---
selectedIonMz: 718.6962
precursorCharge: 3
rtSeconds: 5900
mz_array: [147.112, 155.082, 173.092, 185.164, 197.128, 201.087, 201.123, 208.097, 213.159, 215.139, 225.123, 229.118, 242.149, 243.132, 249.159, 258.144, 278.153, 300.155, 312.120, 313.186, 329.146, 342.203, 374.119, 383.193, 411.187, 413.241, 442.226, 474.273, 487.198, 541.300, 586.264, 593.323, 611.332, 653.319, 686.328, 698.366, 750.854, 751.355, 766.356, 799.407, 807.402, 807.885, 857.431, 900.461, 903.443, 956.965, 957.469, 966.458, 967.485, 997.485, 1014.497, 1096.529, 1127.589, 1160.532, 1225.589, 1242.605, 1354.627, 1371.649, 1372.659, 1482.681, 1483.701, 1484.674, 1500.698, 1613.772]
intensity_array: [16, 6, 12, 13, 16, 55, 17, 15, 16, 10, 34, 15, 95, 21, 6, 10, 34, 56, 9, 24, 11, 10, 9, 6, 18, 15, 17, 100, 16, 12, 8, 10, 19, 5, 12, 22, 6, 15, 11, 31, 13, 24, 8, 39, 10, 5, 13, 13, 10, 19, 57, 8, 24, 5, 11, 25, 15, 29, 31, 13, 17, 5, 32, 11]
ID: LQAEVLEEDLNTTSHPVMK
Est. probability: 99%
Could also be: none found
Calculated mass: 2153.0674 Da
Bond coverage: 16 of 18
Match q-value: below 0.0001
Organism: Bdellovibrio bacteriovorus
Measured neutral mass: 2153.067 Da
Peaks accounted for: 147.112 [y1], 173.092 [internal AE-28], 185.164 [internal VL-28], 197.128 [internal PV], 201.087 [internal AE], 201.123 [internal EV-28], 213.159 [internal VL], 215.139 [internal LE-28], 225.123 [b2-17], 229.118 [internal EV], 242.149 [b2], 243.132 [internal LE], 278.153 [y2], 300.155 [internal AEV], 313.186 [b3], 329.146 [internal QAE], 342.203 [internal EVL], 374.119 [internal EED], 413.241 [internal AEVL], 442.226 [b4], 474.273 [y4], 541.300 [b5], 611.332 [y5], 686.328 [y12(2+)], 698.366 [y6], 750.854 [y13(2+)], 799.407 [y7], 807.402 [y14(2+)], 900.461 [y8], 956.965 [y17(2+)], 997.485 [y9-17], 1014.497 [y9], 1127.589 [y10], 1225.589 [y11-17], 1242.605 [y11], 1354.627 [y12-17], 1371.649 [y12], 1372.659 [y12 isotope], 1482.681 [y13-18], 1500.698 [y13], 1613.772 [y14]

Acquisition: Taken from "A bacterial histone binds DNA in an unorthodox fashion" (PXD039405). Conditions of this sample: organism: Bdellovibrio bacteriovorus; material: cells; extract: whole cell extract; method: Q Exactive, HCD, 120 min gradient. The sample was digested using trypsin. The fragmentation method was HCD.